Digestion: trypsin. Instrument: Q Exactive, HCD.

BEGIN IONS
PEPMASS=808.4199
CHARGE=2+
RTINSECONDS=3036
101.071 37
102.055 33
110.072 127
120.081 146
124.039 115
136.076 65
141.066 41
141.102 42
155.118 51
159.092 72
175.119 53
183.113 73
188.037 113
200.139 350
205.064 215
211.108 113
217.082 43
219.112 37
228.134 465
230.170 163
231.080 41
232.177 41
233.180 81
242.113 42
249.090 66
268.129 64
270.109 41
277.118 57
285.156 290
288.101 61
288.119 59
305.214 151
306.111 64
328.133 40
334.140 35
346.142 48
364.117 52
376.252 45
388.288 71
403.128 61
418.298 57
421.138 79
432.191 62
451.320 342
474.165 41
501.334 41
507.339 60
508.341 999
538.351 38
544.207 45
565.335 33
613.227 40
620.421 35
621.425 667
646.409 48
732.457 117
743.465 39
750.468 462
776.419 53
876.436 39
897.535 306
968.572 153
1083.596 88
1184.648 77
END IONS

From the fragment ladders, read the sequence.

The precursor m/z of 808.4199 at charge 2+ translates to a neutral mass of 1614.825 Da.

y ladder (C-terminus first), start = water + proton (19.018):
y1 451.320: +432.302 = K(+304.21)
y2 508.341: +57.021 = G
y3 621.425: +113.084 = L/I
y4 750.468: +129.043 = E
y5 897.535: +147.067 = F
y6 968.572: +71.037 = A
y7 1083.596: +115.024 = D
y8 1184.648: +101.052 = T
From the final y ion to the full peptide (MH+): 431.18 = a gap (residues unknown)

Starting from a proton (1.007), the b series reads from the N-terminus:
b2 228.134: +227.127 = perhaps A + R, or L/I + N, or Q + V (order unknown)
b3 285.156: +57.022 = G
b4 432.191: +147.035 = M(+15.99)

So far the sequence reads [227.127 Da]GM(ox)TDAFELGK(tmtpro), with masses in place of the unread parts. L stands for leucine or isoleucine, which have the same mass.

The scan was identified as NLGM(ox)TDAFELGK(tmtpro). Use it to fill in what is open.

The gap of 227.127 is NL, calculated 227.127.
Total: 1614.825 Da calculated, 1614.825 Da from the precursor.

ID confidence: 99%
Assigned peaks:
imm E: 102.055
imm F: 120.081
a2: 200.139
int(GM(ox)): 205.064
b2-NH3: 211.108
int(TD): 217.082
int(AF): 219.112
b2: 228.134
int(M(ox)T-H2O): 231.080
int(M(ox)T): 249.090
b3-NH3: 268.129
int(TDA-H2O): 270.109
int(FE): 277.118
b3: 285.156
int(GM(ox)T-H2O): 288.101
int(TDA): 288.119
whole tag: 305.214
int(GM(ox)T): 306.111
int(DAF): 334.140
int(M(ox)TD): 364.117
int(GM(ox)TD): 421.138
b4: 432.191
y1: 451.320
y2: 508.341
y3: 621.425
y4-H2O: 732.457
y4: 750.468
p-CH4SO²⁺: 776.419
y5: 897.535
y6: 968.572
y7: 1083.596
y8: 1184.648